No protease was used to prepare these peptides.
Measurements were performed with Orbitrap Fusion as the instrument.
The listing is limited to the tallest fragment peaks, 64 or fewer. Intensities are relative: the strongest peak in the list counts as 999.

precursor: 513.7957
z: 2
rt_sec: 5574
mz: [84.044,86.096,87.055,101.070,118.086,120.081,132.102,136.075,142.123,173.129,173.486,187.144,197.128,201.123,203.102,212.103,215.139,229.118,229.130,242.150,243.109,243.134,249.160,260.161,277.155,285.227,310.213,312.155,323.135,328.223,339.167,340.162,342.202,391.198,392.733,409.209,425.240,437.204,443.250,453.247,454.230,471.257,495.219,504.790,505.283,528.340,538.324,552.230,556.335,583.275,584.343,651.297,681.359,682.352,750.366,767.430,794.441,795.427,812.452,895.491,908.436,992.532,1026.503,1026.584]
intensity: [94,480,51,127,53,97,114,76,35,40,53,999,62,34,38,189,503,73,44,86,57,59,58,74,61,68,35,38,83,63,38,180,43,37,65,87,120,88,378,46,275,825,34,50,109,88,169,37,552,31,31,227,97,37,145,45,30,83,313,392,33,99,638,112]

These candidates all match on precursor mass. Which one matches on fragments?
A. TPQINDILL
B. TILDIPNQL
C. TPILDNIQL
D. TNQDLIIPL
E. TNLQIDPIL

Answer: B (TILDIPNQL). A count of matched b and y ions gives 2 for A, 11 for B, 4 for C, 2 for D and 2 for E.

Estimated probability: 99%
Matched peaks:
84.044: Imm-Q-NH3
86.096: Imm-L/I
87.055: Imm-N
101.070: Imm-Q
132.102: y1
187.144: a2
197.128: b2-H2O
201.123: int. LD-CO
212.103: int. PN
215.139: b2
229.118: int. LD
242.150: y2-H2O
243.109: int. NQ
243.134: y2-NH3
260.161: y2
310.213: b3-H2O
328.223: b3
340.162: int. PNQ
342.202: int. ILD
425.240: b4-H2O
443.250: b4
453.247: y4-H2O
454.230: y4-NH3
471.257: y4
504.790: precursor-H2O 2+
505.283: precursor-NH3 2+
528.340: a5
538.324: b5-H2O
556.335: b5
584.343: y5
681.359: y6-H2O
767.430: b7
794.441: y7-H2O
795.427: y7-NH3
812.452: y7
895.491: b8
1026.584: precursor